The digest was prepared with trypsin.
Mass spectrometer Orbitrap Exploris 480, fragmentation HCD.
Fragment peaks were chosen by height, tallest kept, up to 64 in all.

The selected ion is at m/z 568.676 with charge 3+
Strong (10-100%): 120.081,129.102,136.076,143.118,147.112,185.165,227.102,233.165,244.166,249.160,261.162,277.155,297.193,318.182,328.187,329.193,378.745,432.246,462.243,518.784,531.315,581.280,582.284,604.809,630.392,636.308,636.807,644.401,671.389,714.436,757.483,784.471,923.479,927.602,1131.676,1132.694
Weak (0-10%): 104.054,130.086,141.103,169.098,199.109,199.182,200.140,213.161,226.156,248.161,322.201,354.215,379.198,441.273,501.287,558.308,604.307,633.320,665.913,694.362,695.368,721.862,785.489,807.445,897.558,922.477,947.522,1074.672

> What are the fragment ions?
147.112 → y1 +K
244.166 → y2 +P
432.246 → y4 +ST
531.315 → y5 +V
644.401 → y6 +I
757.483 → y7 +L
927.602 → y9 +GL
1074.672 → y10 +F
1131.676 → y11 +G
630.392 → y12 2+ +K
665.913 → y13 2+ +A
714.436 → y14 2+ +P
277.155 → b2 +YL
129.102 → y1-H2O
130.086 → y1-NH3
226.156 → y2-H2O
328.187 → y3-NH3
249.160 → a2
141.103 → int. PA-CO
169.098 → int. PA
185.165 → int. IV-CO
199.109 → int. TP
200.140 → int. AK
213.161 → int. IV
297.193 → int. PAK
318.182 → int. FGL
354.215 → int. PAKG
501.287 → int. PAKGF
558.308 → int. PAKGFG
120.081 → immonium F
136.076 → immonium Y

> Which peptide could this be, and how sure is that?
YLPAKGFGLLIVSTPK (prob. 0.99)

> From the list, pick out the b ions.
b2.

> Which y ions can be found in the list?
y1, y2, y4, y5, y6, y7, y9, y10, y11, y12, y13 and y14.

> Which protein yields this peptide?
Small ribosomal subunit protein uS8 (rps8, Q6LXD8, Methanococcus maripaludis), residues 93 to 108.